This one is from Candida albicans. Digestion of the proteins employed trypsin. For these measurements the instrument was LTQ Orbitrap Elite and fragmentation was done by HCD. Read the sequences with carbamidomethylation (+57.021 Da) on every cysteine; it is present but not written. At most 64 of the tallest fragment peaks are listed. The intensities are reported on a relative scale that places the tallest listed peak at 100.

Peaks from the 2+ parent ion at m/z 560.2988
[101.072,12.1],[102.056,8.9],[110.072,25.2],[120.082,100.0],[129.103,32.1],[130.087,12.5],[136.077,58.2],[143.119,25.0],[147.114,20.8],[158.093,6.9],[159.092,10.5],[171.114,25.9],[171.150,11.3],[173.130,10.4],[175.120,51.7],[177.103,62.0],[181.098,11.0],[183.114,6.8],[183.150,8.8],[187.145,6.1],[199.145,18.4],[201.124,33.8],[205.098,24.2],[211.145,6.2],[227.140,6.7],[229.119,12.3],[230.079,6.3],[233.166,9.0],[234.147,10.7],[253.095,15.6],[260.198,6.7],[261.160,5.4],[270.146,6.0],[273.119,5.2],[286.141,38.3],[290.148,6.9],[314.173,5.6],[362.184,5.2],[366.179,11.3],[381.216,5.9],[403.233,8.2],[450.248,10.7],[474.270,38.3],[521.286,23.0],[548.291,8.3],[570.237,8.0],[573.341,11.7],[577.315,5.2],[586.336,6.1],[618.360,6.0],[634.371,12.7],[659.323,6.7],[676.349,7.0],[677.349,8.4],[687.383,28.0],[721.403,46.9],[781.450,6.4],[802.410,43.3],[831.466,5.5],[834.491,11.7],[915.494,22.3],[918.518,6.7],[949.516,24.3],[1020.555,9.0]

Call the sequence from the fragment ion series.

The precursor sits at m/z 560.2988 with charge 2+, so the neutral mass is 1118.583 Da.

y ladder (C-terminus first), start = water + proton (19.018):
y1 175.120: +156.102 = R
y2 290.148: +115.028 = D
y3 403.233: +113.085 = L/I
y4 474.270: +71.037 = A
y5 573.341: +99.071 = V
y6 687.383: +114.042 = N
y7 802.410: +115.027 = D
y8 915.494: +113.084 = L/I
Gap between the last y ion and the whole peptide (MH+): 204.10 = a gap that could be F + G

Partial sequence: [204.10]LDNVALDR. L = Leu or Ile.

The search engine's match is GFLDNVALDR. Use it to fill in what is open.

GF accounts for the 204.10 gap (calc. 204.090).
Its calculated mass is 1118.572 Da, and the precursor gives 1118.583.

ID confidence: confident
Peak identities: 175.12 y1 | 290.15 y2 | 403.23 y3 | 474.27 y4 | 573.34 y5 | 687.38 y6 | 802.41 y7 | 915.49 y8 | 205.10 b2 | 158.09 y1-NH3 | 273.12 y2-NH3 | 177.10 a2 | 120.08 imm. F